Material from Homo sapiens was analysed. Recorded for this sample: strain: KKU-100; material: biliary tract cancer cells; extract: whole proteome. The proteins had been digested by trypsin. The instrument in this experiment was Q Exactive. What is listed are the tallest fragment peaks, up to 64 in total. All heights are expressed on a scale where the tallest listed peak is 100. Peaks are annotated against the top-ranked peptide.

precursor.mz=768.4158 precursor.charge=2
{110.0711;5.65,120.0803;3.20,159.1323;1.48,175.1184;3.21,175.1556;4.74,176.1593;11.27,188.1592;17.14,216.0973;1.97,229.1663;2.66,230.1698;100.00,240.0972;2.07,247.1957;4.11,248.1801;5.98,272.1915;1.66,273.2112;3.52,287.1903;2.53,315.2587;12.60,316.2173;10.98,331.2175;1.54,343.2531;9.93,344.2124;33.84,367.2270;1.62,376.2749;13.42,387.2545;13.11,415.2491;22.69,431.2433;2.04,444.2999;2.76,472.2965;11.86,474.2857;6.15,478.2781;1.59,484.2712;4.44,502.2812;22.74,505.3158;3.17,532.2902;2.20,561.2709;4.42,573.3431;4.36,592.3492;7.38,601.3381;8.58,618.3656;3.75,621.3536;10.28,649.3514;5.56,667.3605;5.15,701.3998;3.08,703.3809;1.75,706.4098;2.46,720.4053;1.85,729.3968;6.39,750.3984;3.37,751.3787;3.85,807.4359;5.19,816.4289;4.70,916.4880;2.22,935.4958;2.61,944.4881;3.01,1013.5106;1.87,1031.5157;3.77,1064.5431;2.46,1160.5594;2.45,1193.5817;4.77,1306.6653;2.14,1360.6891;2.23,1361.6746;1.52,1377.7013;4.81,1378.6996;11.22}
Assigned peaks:
376.2749: y1 +K(+229.16)
505.3158: y2 +E
592.3492: y3 +S
720.4053: y4 +Q
807.4359: y5 +S
935.4958: y6 +Q
1064.5431: y7 +E
1193.5817: y8 +E
343.2531: b1 +(+229.16)-I
472.2965: b2 +E
601.3381: b3 +E
729.3968: b4 +Q
816.4289: b5 +S
944.4881: b6 +Q
1031.5157: b7 +S
1160.5594: b8 +E
703.3809: y4-NH3
1013.5106: b7-H2O
315.2587: a1
444.2999: a2
573.3431: a3
701.3998: a4
916.4880: a6
230.1698: intact tag
Assignment: (+229.16)-IEEQSQSEK(+229.16)
Assignment confidence: fairly high
Could also be: none close
Modifications: a TMT 6/10/11-plex tag on the N-terminus and a TMT 6/10/11-plex tag on K9
Theoretical neutral mass: 1534.8244 Da
Share of listed intensity explained: 46%
Bond coverage: 8 of 8
Precursor neutral mass: 1534.817 Da